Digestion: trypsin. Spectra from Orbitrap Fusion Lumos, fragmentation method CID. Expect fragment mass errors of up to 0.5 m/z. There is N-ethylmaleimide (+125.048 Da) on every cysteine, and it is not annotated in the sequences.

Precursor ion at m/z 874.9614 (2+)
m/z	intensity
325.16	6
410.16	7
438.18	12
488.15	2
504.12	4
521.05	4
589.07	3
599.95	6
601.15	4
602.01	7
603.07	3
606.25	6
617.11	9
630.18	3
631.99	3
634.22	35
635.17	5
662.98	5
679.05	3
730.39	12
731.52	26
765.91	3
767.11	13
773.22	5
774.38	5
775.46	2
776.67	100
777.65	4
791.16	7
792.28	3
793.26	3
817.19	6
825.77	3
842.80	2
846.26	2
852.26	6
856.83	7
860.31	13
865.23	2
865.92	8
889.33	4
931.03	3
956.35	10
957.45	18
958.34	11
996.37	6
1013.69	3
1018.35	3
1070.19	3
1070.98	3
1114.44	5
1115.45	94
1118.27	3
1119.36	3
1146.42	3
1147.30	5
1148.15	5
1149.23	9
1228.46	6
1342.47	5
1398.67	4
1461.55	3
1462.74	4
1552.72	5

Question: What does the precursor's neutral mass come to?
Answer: Computed: 1747.908 Da. Method: (m/z − 1.00728) × 2.

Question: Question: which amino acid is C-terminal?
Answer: Arginine (R).

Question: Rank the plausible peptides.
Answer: PVPLNIPSAPSSTPESR
Est. probability: 0.99

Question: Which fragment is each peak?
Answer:
488.15 → y(4)+
504.12 → b(5)-NH3+
521.05 → b(5)+
589.07 → y(5)+
617.11 → b(6)-NH3+
634.22 → b(6)+
635.17 → b(6)+ 13C
731.52 → b(7)+
776.67 → y(15)++
860.31 → y(8)+
865.92 → prec-H2O++
889.33 → b(9)+
1018.35 → y(10)+
1115.45 → y(11)+
1228.46 → y(12)+
1342.47 → y(13)+
1552.72 → y(15)+

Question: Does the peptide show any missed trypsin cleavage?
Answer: The peptide contains none.

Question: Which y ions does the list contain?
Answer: y4, y5, y8, y10, y11, y12, y13 and y15.

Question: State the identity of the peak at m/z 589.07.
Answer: m/z 589.07 is assigned as y(5)+, that is, the last 5 residues (TPESR), charge 1+.